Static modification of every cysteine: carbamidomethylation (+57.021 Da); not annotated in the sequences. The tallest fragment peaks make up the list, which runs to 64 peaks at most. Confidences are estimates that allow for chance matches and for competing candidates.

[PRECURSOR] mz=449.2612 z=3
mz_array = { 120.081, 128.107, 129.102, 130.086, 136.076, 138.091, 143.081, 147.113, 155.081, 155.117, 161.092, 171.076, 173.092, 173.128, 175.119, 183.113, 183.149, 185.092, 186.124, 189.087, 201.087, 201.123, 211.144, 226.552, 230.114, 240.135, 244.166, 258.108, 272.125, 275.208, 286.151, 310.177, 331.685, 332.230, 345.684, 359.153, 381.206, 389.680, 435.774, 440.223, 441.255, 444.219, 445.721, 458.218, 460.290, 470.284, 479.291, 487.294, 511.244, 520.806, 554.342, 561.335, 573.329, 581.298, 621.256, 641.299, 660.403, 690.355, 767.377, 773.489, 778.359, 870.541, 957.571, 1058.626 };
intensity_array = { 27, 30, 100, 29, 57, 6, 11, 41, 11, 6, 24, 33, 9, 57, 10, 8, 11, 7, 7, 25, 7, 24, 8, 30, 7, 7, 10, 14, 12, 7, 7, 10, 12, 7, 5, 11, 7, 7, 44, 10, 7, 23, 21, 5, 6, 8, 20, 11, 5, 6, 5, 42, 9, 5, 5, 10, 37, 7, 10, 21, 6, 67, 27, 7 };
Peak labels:
  147.113 y(1)
  275.208 y(2)
  332.230 y(3)
  460.290 y(4)
  561.335 y(5)
  660.403 y(6)
  773.489 y(7)
  870.541 y(8)
  435.774 y(8)^2
  957.571 y(9)
  479.291 y(9)^2
  1058.626 y(10)
  573.329 y(11)^2
  201.123 b(2)
  129.102 y(1)-H2O
  130.086 y(1)-NH3
  470.284 y(9)-H2O^2
  520.806 y(10)-H2O^2
  183.113 b(2)-H2O
  173.128 a(2)
  161.092 int(TS-CO)
  171.076 int(TS-H2O)
  183.149 int(PL-CO)
  185.092 int(SP)
  186.124 int(GK)
  189.087 int(TS)
  211.144 int(PL)
  230.114 int(TQ)
Candidate sequences:
1. VTSTSPLVTQGKK (confidence 99%)
Mods: none | Formula: C58H104N16O20 | Theoretical neutral mass: 1344.7613 Da | Share of listed intensity explained: 61%

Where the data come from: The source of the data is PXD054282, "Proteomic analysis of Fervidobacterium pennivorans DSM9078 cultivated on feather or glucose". Source species: Fervidobacterium pennivorans DSM 9078. Sample details: strain: DSM 9078; genome: CP003260. Proteins were proteolysed with trypsin. These spectra were measured on Orbitrap Exploris 480.